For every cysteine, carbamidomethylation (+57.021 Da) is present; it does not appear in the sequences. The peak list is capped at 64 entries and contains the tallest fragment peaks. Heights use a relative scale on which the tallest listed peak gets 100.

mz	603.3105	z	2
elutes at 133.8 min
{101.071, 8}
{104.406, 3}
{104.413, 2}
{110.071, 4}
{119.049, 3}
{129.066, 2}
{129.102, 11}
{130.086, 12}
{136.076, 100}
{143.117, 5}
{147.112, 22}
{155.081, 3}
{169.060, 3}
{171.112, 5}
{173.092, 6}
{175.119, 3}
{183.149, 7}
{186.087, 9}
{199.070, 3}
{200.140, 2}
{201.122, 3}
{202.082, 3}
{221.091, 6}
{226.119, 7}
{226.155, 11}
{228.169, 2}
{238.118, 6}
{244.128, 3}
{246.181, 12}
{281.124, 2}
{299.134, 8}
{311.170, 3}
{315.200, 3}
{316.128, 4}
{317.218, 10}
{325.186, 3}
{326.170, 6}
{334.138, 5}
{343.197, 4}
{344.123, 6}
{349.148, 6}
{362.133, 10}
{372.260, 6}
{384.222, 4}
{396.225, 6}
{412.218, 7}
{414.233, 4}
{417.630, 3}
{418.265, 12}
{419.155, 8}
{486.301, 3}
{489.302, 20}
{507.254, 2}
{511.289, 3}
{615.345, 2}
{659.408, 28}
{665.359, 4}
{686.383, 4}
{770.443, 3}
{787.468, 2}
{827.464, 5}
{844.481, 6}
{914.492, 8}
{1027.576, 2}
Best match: [-17.0265]-QSYGQGIATAVK [0.99]
Elemental formula: C53H84N14O18
Taxon: Bordetella bronchiseptica
Precursor neutral mass: 1204.606 Da
Annotation: 101.07 Q immonium | 129.10 y1-H2O+ | 130.09 y1-NH3+ | 136.08 Y immonium | 143.12 internal GI-CO | 147.11 y1+ | 155.08 internal AT-H2O | 171.11 internal GI | 173.09 internal AT | 186.09 internal GQ | 199.07 b2+ | 221.09 internal YG | 226.12 internal ATA-H2O | 228.17 y2-H2O+ | 244.13 internal ATA | 246.18 y2+ | 317.22 y3+ | 334.14 a3+ | 343.20 internal GIAT | 344.12 b3-H2O+ | 349.15 internal YGQ | 362.13 b3+ | 414.23 y9-NH3++ | 418.27 y4+ | 419.16 b4+ | 489.30 y5+ | 659.41 y7+ | 770.44 y8-NH3+ | 787.47 y8+ | 827.46 y9-NH3+ | 844.48 y9+

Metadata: The sample material stems from Bordetella bronchiseptica. Sample conditions: material: cells; medium: Stainer-Scholte medium. The protease used was trypsin. Instrument for these spectra: Q Exactive.